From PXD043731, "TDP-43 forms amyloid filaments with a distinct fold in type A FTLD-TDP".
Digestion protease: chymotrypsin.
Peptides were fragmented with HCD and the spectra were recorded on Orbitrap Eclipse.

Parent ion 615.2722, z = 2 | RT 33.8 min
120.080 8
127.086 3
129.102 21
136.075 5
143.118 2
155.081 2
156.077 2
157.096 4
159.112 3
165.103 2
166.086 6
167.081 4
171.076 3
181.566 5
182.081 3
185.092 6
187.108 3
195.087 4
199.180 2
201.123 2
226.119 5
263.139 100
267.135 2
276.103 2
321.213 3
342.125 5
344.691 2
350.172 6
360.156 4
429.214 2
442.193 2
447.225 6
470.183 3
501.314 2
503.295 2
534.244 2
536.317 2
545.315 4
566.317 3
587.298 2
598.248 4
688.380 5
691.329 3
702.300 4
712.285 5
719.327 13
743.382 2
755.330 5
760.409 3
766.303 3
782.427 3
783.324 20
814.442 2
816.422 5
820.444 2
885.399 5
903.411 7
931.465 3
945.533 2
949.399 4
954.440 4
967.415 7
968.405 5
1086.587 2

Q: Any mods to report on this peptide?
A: Yes. On the peptide: oxidation on M3.

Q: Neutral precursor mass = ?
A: It comes to 1228.530 Da, via (m/z − 1.00728) × 2.

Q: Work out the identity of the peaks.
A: y1 +F 166.09; y2 +P 263.14; y3 +S 350.17; y4 +P 447.23; b2 +GH 195.09; b3 +M(ox) 342.13; b4 +Q 470.18; b5 +Q 598.25; b7 +GG 712.29; b8 +A 783.32; b10 +PS 967.42; y4-18 429.21; b5-64 534.24; b8-64 719.33; b8-17 766.30; b10-64 903.41; b10-18 949.40; a8 755.33; internal PS-28 157.10; internal PS-18 167.08; internal PS 185.09; internal GAP 226.12; internal M(ox)Q 276.10; F immonium 120.08

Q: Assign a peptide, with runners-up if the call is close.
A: GHM(ox)QQGGAPSPF, near certain